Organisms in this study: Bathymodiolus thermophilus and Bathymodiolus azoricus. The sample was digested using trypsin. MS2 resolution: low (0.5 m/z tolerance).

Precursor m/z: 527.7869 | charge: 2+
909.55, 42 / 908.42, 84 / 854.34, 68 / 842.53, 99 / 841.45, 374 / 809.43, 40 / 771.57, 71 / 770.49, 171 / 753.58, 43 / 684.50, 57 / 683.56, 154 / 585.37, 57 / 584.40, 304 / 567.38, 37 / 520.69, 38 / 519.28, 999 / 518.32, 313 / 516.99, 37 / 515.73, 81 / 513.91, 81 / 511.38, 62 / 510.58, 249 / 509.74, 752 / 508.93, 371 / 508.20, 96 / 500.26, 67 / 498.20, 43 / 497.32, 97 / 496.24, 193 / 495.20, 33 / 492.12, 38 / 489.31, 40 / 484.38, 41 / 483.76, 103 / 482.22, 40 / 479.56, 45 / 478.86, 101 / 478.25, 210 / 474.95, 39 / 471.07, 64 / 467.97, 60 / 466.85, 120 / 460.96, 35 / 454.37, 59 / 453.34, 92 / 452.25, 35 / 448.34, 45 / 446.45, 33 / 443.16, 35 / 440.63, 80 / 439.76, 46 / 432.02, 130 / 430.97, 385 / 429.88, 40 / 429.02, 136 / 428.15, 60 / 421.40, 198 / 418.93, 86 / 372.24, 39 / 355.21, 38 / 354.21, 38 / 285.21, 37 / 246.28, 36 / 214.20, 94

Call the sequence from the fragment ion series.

The precursor m/z of 527.7869 at charge 2+ translates to a neutral mass of 1053.559 Da.

Reading the y ions from the C-terminus, with water plus a proton (19.018) as the start:
y2 246.28: +227.26 = maybe A + R, or K/Q + V, or L/I + N; order not shown
y4 497.32: +251.04 = maybe H + N; order not shown
y5 584.40: +87.08 = S
y6 683.56: +99.16 = V
y7 770.49: +86.93 = S
y8 841.45: +70.96 = A
Taking the last y ion from MH+ leaves 213.12 = maybe G + R, or N + V; order not shown

Reading from the N-terminal end, the b series starts at a proton (1.007):
b2 214.20: +213.19 = maybe G + R, or N + V; order not shown
b3 285.21: +71.01 = A
b4 372.24: +87.03 = S
b ion 809.43: +437.19 = a stretch that the mass alone does not identify
b ion 908.42: +98.99 = V
Subtract the last b ion from the whole peptide (MH+, less water): 128.14 = K/Q

These singly charged ions give only part of the sequence: (213.19 Da)ASVS(251.04 Da)V(K/Q).

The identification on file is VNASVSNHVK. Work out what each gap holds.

213.19 = VN (calculated 213.111)
251.04 = NH (calculated 251.102)
Its calculated mass is 1053.557 Da, and the precursor gives 1053.559.

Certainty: secure, 99%
What each peak is:
ion	m/z
y(2)	246.28
y(4)	497.32
y(5)	584.40
y(6)	683.56
y(7)	770.49
y(8)	841.45
y(8) 2+	421.40
y(9) 2+	478.25
b(2)	214.20
b(3)	285.21
b(4)	372.24
b(8)	809.43
b(9)	908.42
y(5)-NH3	567.38
b(4)-H2O	354.21
b(4)-NH3	355.21
b(5)-H2O	453.34
parent-H2O 2+	519.28
y(4) M+1	498.20
y(5) M+1	585.37
y(6) M+1	684.50
y(7) M+1	771.57
y(8) M+1	842.53
b(9) M+1	909.55